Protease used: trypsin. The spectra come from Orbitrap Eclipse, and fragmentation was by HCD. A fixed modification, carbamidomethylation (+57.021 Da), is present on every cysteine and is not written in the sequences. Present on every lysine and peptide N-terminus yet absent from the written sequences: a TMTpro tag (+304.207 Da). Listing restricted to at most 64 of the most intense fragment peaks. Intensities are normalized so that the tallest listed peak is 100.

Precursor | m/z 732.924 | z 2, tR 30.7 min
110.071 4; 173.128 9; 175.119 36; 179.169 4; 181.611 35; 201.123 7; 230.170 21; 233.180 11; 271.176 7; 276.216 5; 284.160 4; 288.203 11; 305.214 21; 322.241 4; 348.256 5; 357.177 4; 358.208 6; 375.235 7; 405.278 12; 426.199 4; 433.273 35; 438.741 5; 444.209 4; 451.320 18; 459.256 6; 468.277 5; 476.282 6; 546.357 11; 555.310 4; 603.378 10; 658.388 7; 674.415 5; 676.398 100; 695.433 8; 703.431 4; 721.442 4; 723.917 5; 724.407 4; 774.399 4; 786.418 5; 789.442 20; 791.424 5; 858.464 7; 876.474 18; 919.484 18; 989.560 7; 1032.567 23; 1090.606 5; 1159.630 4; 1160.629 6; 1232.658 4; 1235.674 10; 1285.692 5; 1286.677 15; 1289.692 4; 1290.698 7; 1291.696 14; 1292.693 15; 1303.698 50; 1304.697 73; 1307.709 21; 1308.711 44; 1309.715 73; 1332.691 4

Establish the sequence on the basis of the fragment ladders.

The precursor appears at m/z 732.924 with charge 2+; its neutral mass is 1463.833 Da.

y ions: C-terminus first, starting mass water plus a proton (19.018):
y1 175.119: +156.101 = R
y2 288.203: +113.084 = L/I
y3 375.235: +87.032 = S
y4 476.282: +101.047 = T
y6 676.398: +200.116 = a gap (could be L/I + S, or T + V, in either order)
y7 791.424: +115.026 = D
y ion 919.484: +128.060 = a gap (could be Q, or A + G, in either order)
y ion 1032.567: +113.083 = L/I
Whole peptide (MH+) minus the last y ion: 432.27 = Q with the terminal +304.21

The b series goes from the N-terminus, and its starting value is a proton (1.007):
b1 433.273: +432.266 = Q with the terminal +304.21
b2 546.357: +113.084 = L/I
b3 603.378: +57.021 = G
b4 674.415: +71.037 = A
b5 789.442: +115.027 = D
b6 876.474: +87.032 = S
b7 989.560: +113.086 = L/I
b8 1090.606: +101.046 = T
Gap from the last b ion to MH+ - H2O: 356.22 = a stretch that the mass alone does not identify

The matched peptide reads QLGADSLTSLR and has a calculated mass of 1463.827 Da. The steps do not tell L from I, so the letters chosen there are not shown by the ladders.

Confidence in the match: confident, 99%
Marked peaks:
y1+ +R: 175.119
y2+ +L: 288.203
y3+ +S: 375.235
y4+ +T: 476.282
y6+ +SL: 676.398
y7+ +D: 791.424
y9+ +GA: 919.484
y10+ +L: 1032.567
b1+ +Q: 433.273
b2+ +L: 546.357
b3+ +G: 603.378
b4+ +A: 674.415
b5+ +D: 789.442
b6+ +S: 876.474
b7+ +L: 989.560
b8+ +T: 1090.606
y2-NH3+: 271.176
y3-NH3+: 358.208
y4-NH3+: 459.256
y6-H2O+: 658.388
y7-NH3+: 774.399
b6-H2O+: 858.464
b9-H2O+: 1159.630
a1+: 405.278
precursor-H2O++: 723.917
precursor-NH3++: 724.407
SL-CO internal: 173.128
SL internal: 201.123
LGAD internal: 357.177
tag ion: 305.214